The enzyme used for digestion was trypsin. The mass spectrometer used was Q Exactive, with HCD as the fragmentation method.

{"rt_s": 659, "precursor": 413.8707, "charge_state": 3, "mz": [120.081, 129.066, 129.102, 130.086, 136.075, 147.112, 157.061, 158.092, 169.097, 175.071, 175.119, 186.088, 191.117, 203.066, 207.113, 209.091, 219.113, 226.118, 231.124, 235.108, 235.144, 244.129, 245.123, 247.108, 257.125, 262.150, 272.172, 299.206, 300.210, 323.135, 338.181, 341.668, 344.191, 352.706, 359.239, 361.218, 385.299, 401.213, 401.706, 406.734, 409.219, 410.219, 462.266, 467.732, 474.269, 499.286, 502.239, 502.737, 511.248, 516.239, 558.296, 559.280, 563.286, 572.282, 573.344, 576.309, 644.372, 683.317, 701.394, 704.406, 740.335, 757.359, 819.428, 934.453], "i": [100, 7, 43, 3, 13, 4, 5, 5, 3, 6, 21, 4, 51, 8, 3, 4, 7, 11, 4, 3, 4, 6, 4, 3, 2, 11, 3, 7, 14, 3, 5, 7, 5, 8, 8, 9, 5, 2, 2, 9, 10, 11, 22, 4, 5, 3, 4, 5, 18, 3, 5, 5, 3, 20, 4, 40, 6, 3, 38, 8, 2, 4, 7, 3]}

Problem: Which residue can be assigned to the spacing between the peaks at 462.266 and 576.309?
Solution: Observed 114.043, residue mass 114.043, matched to asparagine (N).

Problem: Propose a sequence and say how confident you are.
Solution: AFSDDKNTVSR
Match probability: 99%

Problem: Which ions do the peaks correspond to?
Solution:
m/z 120.081: immonium F
m/z 158.092: y1-17
m/z 175.071: internal SD-28
m/z 175.119: y1
m/z 191.117: a2
m/z 203.066: internal SD
m/z 207.113: internal FS-28
m/z 219.113: b2
m/z 235.108: internal FS
m/z 244.129: internal DK
m/z 245.123: y2-17
m/z 262.150: y2
m/z 344.191: y3-17
m/z 352.706: y6^2
m/z 361.218: y3
m/z 401.213: y7-18^2
m/z 401.706: y7-17^2
m/z 410.219: y7^2
m/z 462.266: y4
m/z 467.732: y8^2
m/z 502.239: y9-18^2
m/z 502.737: y9-17^2
m/z 511.248: y9^2
m/z 558.296: y5-18
m/z 559.280: y5-17
m/z 576.309: y5
m/z 704.406: y6
m/z 819.428: y7
m/z 934.453: y8

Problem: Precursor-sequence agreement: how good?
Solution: The computed m/z is 413.8703; the error is therefore +0.9 ppm.

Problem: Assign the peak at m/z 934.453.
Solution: m/z 934.453 is identified as y8, representing the last 8 residues (DDKNTVSR), charge 1+.